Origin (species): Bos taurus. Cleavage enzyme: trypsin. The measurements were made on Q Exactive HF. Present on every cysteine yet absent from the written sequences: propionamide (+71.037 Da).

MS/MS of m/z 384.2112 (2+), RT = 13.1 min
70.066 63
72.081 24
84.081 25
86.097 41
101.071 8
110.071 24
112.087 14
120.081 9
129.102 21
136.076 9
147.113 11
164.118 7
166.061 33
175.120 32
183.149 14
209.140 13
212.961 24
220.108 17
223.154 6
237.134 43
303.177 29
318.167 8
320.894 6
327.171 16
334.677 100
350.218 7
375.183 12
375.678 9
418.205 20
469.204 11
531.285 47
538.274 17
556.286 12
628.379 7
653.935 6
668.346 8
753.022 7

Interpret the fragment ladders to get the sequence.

From precursor m/z 384.2112 and charge 2+, the neutral mass comes to 766.408 Da.

The y ladder begins at 19.018 (water plus a proton) and is read from the C-terminus:
y1 175.120: +156.102 = R
y(n) 303.177: +128.057 = tentatively Q, or A + G, order unknown
y(n) 418.205: +115.028 = D
y(n) 531.285: +113.080 = L/I
y(n) 668.346: +137.061 = H
Gap from the last y ion to MH+: 99.07 = V

The b series is read from the N-terminus and starts from a proton (1.007):
b2 237.134: +236.127 = tentatively H + V, order unknown
b3 350.218: +113.084 = L/I

Partial sequence: VHLD[128.057]R. Any L could be I.

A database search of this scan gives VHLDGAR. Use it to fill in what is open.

Gap 128.057 -> GA (128.059)
The whole peptide comes to 766.409 Da, against 766.408 measured.

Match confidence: very strong
Peak identities:
72.081  immonium V
86.097  immonium L/I
110.071  immonium H
112.087  immonium R-NH3
175.120  y(1)
209.140  a(2)
237.134  b(2)
303.177  y(3)
334.677  y(6) 2+
350.218  b(3)
418.205  y(4)
531.285  y(5)
668.346  y(6)